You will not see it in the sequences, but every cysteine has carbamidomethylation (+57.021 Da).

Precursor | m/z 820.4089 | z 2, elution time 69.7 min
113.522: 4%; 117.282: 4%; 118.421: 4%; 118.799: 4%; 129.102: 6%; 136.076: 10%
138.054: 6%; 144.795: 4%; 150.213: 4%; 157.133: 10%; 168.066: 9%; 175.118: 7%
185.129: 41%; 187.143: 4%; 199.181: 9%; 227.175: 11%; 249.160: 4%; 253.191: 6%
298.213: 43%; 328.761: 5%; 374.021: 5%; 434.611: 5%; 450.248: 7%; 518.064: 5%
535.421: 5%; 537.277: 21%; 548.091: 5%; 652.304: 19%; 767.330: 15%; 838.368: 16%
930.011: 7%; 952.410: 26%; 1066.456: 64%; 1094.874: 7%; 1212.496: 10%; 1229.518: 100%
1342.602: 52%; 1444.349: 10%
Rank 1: ALIIYNNADDSFQR (high, 99%)
PTMs: none
Elemental formula: C72H110N20O24
Cleavages seen: 11 of 13
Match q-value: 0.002
Source protein: Major royal jelly protein 9 (Mrjp9, A0A7M6W880)
Residues: 209-222
Taxon: Apis mellifera
Precursor neutral mass: 1638.803 Da
Peptide ends: one end was not made by the enzyme
Residues the ladder does not order: A1-L2, F12-Q13
Peak labels: y1 (175.12); y3 (450.25); y4 (537.28); y5 (652.30); y6 (767.33); y7 (838.37); y8 (952.41); y9 (1066.46); y10 (1229.52); y11 (1342.60); b2 (185.13); b3 (298.21); y10-NH3 (1212.50); a2 (157.13); internal LI-CO (199.18); internal LI (227.18); Y immonium (136.08)

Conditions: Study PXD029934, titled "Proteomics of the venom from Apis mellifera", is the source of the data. Source species: Apis mellifera. The sample: material: crude venom. The protein sample was treated with trypsin for digestion. The measurements were made on Q Exactive HF-X.